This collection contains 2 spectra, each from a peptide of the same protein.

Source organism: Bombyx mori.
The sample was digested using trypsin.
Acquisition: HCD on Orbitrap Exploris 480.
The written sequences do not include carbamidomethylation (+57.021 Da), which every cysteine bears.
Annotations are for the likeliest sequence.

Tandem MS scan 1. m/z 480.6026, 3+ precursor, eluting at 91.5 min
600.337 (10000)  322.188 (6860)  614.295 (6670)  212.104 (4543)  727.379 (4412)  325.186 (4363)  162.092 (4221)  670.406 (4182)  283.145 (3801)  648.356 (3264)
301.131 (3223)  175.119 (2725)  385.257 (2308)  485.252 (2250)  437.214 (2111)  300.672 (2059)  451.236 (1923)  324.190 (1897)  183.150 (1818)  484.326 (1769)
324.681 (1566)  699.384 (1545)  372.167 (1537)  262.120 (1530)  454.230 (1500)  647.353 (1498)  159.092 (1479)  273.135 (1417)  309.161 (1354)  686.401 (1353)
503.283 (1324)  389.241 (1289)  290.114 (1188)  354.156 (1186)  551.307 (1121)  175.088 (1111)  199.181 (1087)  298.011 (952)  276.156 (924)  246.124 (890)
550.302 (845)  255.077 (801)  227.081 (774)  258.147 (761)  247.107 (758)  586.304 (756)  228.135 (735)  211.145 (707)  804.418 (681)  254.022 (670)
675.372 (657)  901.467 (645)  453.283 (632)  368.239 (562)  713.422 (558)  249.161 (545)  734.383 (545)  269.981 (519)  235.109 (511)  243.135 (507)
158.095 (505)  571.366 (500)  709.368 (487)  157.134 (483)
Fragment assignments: y2 +EK at 276.156; y3 +L at 389.241; y4 +N at 503.283; y5 +P at 600.337; y5++ at 300.672; y6 +I at 713.422; b2 +HY at 301.131; b3 +A at 372.167; b4 +L at 485.252; b5 +E at 614.295; b6 +L at 727.379; b11++ at 647.353; y2-H2O at 258.147; b3-H2O at 354.156; b6-H2O at 709.368; a2 at 273.135; a5 at 586.304; a6 at 699.384; IPN internal at 325.186; PNLE internal at 454.230
Interpretation: HYALELIPNLEK (99%)

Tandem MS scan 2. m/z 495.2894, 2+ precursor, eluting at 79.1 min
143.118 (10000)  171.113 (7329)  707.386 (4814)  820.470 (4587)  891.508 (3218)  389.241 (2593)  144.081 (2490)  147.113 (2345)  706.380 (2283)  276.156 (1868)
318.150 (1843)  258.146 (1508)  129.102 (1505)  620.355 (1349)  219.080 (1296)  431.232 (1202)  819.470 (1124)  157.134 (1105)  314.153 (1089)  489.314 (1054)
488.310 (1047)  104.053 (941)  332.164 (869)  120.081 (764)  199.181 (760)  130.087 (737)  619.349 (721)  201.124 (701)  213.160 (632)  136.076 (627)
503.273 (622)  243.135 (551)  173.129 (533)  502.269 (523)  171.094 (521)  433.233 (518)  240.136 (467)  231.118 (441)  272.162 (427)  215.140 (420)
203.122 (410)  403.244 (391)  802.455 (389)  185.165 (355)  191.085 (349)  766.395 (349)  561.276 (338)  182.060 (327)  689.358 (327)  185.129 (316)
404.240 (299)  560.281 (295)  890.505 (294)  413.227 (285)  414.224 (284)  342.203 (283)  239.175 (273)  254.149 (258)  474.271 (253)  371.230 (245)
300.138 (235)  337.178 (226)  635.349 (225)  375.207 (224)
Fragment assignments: y1 +K at 147.113; y2 +E at 276.156; y3 +L at 389.241; y4 +V at 488.310; y5 +M at 619.349; y6 +S at 706.380; y7 +L at 819.470; y8 +A at 890.505; b2 +VA at 171.113; b4 +LS at 371.230; b5 +M at 502.269; y1-H2O at 129.102; y1-NH3 at 130.087; y2-H2O at 258.146; y6-NH3 at 689.358; a2 at 143.118; AL-CO internal at 157.134; LS-CO internal at 173.129; AL internal at 185.129; VL-CO internal at 185.165; SM-CO internal at 191.085; LS internal at 201.124; MV-CO internal at 203.122; VL internal at 213.160; LE-CO internal at 215.140; SM internal at 219.080; MV internal at 231.118; LE internal at 243.135; ALS-H2O internal at 254.149; ALS internal at 272.162; SMV-H2O internal at 300.138; LSM-H2O internal at 314.153; SMV internal at 318.150; LSM internal at 332.164; VLE internal at 342.203; LSMV internal at 431.232; M immonium at 104.053
Interpretation: VALSMVLEK (99%)

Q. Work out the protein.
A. Aminopeptidase (101743240, I3VR81).

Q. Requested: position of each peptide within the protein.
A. HYALELIPNLEK (97-108), VALSMVLEK (587-595).

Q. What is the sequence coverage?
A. Residues covered: 21; residues in the protein: 944; coverage: 2%.